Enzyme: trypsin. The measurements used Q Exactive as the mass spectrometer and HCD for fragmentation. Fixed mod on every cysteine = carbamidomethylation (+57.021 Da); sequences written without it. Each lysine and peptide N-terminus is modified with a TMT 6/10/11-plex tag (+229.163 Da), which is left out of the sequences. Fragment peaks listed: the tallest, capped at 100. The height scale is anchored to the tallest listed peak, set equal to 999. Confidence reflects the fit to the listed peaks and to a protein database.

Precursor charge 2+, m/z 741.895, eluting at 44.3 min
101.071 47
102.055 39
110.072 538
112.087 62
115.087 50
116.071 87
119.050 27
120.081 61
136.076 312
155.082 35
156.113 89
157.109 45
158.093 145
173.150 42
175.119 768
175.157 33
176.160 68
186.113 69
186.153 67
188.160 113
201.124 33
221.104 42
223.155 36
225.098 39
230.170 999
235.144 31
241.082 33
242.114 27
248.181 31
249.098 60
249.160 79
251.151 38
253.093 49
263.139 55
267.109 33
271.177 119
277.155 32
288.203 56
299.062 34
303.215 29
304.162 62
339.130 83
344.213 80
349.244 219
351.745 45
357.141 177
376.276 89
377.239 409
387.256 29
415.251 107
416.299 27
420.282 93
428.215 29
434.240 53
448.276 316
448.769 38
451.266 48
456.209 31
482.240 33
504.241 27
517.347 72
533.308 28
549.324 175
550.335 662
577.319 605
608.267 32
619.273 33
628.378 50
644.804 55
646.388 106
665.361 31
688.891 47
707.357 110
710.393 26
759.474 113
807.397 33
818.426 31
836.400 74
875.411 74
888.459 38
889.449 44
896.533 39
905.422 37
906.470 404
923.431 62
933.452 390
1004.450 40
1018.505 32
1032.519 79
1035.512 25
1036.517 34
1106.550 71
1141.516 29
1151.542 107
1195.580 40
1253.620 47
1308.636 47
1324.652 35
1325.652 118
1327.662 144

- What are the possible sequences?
  FAEPGSDVYLR
Reliability: 0.99

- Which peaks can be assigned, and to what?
  m/z 230.170: cleaved tag
m/z 175.119: y1
m/z 550.335: y4
m/z 577.319: b3
m/z 377.239: b1
m/z 906.470: y8
m/z 933.452: b7
m/z 448.276: b2
m/z 136.076: imm(Y)
m/z 349.244: a1
m/z 357.141: int PGSD
m/z 549.324: a3
m/z 158.093: y1-NH3
m/z 271.177: y2-NH3
m/z 420.282: a2
m/z 249.160: int YL-CO
m/z 1032.519: b8
m/z 1106.550: y10
m/z 112.087: imm(R-NH3)
m/z 120.081: imm(F)
m/z 288.203: y2
m/z 263.139: int VY
m/z 434.240: y3-NH3
m/z 451.266: y3
m/z 157.109: y1-H2O
m/z 889.449: y8-NH3
m/z 1195.580: b9
m/z 102.055: imm(E)
m/z 888.459: y8-H2O
m/z 155.082: int PG
m/z 619.273: int PGSDVY
m/z 277.155: int YL
m/z 818.426: b6
m/z 235.144: int VY-CO
m/z 456.209: int PGSDV
m/z 665.361: y5
m/z 533.308: y4-NH3
m/z 242.114: int PGS
m/z 1035.512: y9

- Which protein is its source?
  Glycogen debranching enzyme (Agl, F8VPN4), residues 471 to 481.

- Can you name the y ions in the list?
  y1, y2, y3, y4, y5, y8, y9 and y10.

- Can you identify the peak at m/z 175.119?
  Peak at m/z 175.119, assigned y1: the last residue (R), charge 1+.

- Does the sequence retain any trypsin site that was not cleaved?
  It has none.